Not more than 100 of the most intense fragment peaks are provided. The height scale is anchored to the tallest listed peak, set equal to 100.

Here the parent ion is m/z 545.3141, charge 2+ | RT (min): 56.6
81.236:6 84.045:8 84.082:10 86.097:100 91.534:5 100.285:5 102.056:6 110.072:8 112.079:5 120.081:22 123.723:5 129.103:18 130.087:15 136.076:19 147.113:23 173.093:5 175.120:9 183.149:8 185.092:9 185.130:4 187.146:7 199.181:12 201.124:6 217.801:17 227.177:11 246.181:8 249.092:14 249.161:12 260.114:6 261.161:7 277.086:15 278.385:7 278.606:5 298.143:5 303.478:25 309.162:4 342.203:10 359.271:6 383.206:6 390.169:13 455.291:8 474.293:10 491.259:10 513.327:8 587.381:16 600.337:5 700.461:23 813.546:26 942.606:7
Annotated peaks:
147.113: y1
246.181: y2
474.293: y4
587.381: y5
700.461: y6
813.546: y7
277.086: b2
390.169: b3
129.103: y1-18
130.087: y1-17
249.092: a2
199.181: int. LL-28
227.177: int. LL
342.203: int. LID
455.291: int. LLID
84.045: Imm-E-18
84.082: Imm-K-17
86.097: Imm-L/I
102.056: Imm-E
Match: M(ox)ELLIDLVK (0.99)
Chemical formula: C49H88N10O15S
Calculated monoisotopic mass: 1088.6151 Da
Precursor mass error: -1.4 ppm
Backbone bonds with an ion: 6 of 8
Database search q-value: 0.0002
Protein: Enhancer of mRNA-decapping protein 4 homolog (Ge-1, Q9VKK1)
Position in protein: 898-906
Taxon: Drosophila melanogaster

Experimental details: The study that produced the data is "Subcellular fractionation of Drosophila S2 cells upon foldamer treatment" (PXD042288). Taxon: Drosophila melanogaster. Conditions of this sample: material: cultured cells; medium: Schneider's Drosophila medium; time: 48 h. Protein digestion was performed with trypsin. The peptide ions were fragmented by HCD; the mass spectrometer was Q Exactive HF.